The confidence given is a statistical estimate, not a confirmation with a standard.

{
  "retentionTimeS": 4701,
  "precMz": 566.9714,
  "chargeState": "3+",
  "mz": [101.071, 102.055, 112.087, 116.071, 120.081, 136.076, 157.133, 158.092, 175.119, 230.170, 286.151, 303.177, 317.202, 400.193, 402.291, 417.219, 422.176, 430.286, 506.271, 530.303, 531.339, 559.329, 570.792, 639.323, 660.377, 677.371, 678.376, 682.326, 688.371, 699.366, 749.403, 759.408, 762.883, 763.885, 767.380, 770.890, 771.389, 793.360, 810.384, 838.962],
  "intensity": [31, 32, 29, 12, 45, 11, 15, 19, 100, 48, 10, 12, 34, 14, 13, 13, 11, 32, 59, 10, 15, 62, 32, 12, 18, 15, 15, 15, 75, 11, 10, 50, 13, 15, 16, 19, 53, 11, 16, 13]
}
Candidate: no peptide assigned

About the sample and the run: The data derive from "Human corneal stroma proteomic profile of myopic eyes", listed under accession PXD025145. Origin (species): Homo sapiens. Protease: trypsin. Acquired on Q Exactive with HCD.